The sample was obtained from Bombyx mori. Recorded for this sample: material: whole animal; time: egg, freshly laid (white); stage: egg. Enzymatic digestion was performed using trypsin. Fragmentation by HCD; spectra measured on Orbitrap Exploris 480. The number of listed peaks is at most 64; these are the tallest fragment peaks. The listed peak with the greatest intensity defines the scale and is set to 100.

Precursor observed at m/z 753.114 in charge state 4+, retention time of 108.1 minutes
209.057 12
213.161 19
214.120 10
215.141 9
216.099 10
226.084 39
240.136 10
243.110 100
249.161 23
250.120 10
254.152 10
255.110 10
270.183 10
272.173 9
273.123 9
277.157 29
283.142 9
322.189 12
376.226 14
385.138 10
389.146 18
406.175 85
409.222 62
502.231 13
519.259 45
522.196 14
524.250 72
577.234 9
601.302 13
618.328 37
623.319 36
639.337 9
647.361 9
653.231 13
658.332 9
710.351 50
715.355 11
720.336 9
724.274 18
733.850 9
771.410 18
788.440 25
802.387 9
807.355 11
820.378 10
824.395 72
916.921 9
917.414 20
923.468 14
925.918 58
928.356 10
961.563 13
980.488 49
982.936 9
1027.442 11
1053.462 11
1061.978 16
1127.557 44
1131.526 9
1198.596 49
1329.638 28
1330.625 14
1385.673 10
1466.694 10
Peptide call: NQYLVLGVGTNPN(deam)GDHMAFGVNSVDSFR
Est. probability: 0.85
Competing matches: n/a
Elemental formula: C131H197N37O43S
Calculated mass: 3008.4087 Da
Matched intensity: 80%
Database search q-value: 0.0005
Order not fixed by the main ion series: N1-Q2, L6-G7, G9-T10, P12-D15, F27-R28
Peak assignments:
209.057 12 unassigned
213.161 19 int LV
214.120 10 int VN
215.141 9 unassigned
216.099 10 int TN
226.084 39 b(2)-17
240.136 10 unassigned
243.110 100 b(2)
249.161 23 int YL-28
250.120 10 unassigned
254.152 10 unassigned
255.110 10 int GTN-18
270.183 10 int VLG
272.173 9 unassigned
273.123 9 int GTN
277.157 29 int YL
283.142 9 unassigned
322.189 12 y(2)
376.226 14 int YLV
385.138 10 int PN(deam)GD
389.146 18 b(3)-17
406.175 85 b(3)
409.222 62 y(3)
502.231 13 b(4)-17
519.259 45 b(4)
522.196 14 int PN(deam)GDH
524.250 72 y(4)
577.234 9 unassigned
601.302 13 b(5)-17
618.328 37 b(5)
623.319 36 y(5)
639.337 9 unassigned
647.361 9 unassigned
653.231 13 unassigned
658.332 9 unassigned
710.351 50 y(6)
715.355 11 unassigned
720.336 9 unassigned
724.274 18 unassigned
733.850 9 y(13)(2+)
771.410 18 b(7)-17
788.440 25 b(7)
802.387 9 unassigned
807.355 11 unassigned
820.378 10 unassigned
824.395 72 y(7)
916.921 9 unassigned
917.414 20 unassigned
923.468 14 y(8)
925.918 58 y(17)(2+)
928.356 10 unassigned
961.563 13 unassigned
980.488 49 y(9)
982.936 9 y(18)(2+)
1027.442 11 unassigned
1053.462 11 y(20)-17(2+)
1061.978 16 y(20)(2+)
1127.557 44 y(10)
1131.526 9 unassigned
1198.596 49 y(11)
1329.638 28 y(12)
1330.625 14 unassigned
1385.673 10 unassigned
1466.694 10 y(13)